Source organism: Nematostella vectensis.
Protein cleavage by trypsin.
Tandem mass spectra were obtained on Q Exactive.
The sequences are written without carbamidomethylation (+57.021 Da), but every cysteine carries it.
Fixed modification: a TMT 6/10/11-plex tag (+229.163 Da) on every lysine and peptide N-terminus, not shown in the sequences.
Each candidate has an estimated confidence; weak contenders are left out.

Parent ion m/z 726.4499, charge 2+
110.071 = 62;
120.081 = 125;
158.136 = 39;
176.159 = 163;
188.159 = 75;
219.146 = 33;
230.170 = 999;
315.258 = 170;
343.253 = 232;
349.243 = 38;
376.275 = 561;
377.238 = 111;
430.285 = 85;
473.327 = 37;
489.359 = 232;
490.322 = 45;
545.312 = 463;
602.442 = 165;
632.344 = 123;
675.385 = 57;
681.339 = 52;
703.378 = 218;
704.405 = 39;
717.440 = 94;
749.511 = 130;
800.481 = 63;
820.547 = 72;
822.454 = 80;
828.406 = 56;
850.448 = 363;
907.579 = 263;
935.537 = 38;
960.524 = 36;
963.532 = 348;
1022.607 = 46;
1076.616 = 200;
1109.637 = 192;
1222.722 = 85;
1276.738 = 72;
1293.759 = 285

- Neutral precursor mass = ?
  The m/z less the proton mass (1.00728), all multiplied by 2, is 1450.885 Da.

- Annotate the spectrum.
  [(376.275, "y1+ +K"), (489.359, "y2+ +I"), (602.442, "y3+ +L"), (749.511, "y4+ +F"), (820.547, "y5+ +A"), (907.579, "y6+ +S"), (1022.607, "y7+ +D"), (1109.637, "y8+ +S"), (343.253, "b1+ +L"), (430.285, "b2+ +S"), (545.312, "b3+ +D"), (632.344, "b4+ +S"), (703.378, "b5+ +A"), (850.448, "b6+ +F"), (963.532, "b7+ +L"), (1076.616, "b8+ +I"), (315.258, "a1+"), (675.385, "a5+"), (822.454, "a6+"), (935.537, "a7+"), (717.440, "precursor-H2O++"), (120.081, "immonium F"), (230.170, "tag ion")]

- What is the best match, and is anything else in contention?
  LSDSAFLIK
Probability correct: 99%

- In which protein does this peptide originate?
  RNA-splicing ligase RtcB homolog (v1g198406, A7RKF6), residues 15 to 23.

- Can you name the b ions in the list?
  b1, b2, b3, b4, b5, b6, b7 and b8.

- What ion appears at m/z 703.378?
  The peak at m/z 703.378 comes from b5+, that is, the first 5 residues (LSDSA), charge 1+.

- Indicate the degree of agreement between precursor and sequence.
  Calculation gives m/z 726.4473, hence an error of +3.5 ppm.